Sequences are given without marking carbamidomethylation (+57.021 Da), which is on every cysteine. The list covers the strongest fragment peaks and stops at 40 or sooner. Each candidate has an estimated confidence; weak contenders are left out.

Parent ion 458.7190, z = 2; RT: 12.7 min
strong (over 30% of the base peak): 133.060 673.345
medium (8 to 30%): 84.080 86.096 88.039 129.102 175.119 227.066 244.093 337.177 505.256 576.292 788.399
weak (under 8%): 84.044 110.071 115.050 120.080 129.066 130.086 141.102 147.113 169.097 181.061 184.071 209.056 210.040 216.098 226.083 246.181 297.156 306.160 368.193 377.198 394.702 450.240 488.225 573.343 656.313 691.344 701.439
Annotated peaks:
| m/z | ion |
|---|---|
| 175.12 | y1 |
| 306.16 | y2 |
| 377.20 | y3 |
| 505.26 | y4 |
| 576.29 | y5 |
| 673.35 | y6 |
| 337.18 | y6++ |
| 244.09 | b2 |
| 488.23 | y4-NH3 |
| 656.31 | y6-NH3 |
| 226.08 | b2-H2O |
| 227.07 | b2-NH3 |
| 88.04 | a1 |
| 216.10 | a2 |
| 141.10 | internal-PA-CO |
| 169.10 | internal-PA |
| 297.16 | internal-QPA |
| 368.19 | internal-PAQA |
| 84.04 | Q-NH3 immonium |
Ranking:
1. DQPAQAMR: 0.99
PTMs: none
Calculated monoisotopic mass: 915.4233 Da
Error: +0.2 ppm
Explained intensity: 60%
Protein's organism: Toxoplasma gondii
Precursor neutral mass: 915.423 Da
Stretches of unproven order: D1-Q2

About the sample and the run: Sample: Toxoplasma gondii ME49. Sample details: strain: ME49; extract: in-gel tryptic digest. The protein sample was treated with trypsin for digestion. Instrument | Orbitrap Eclipse.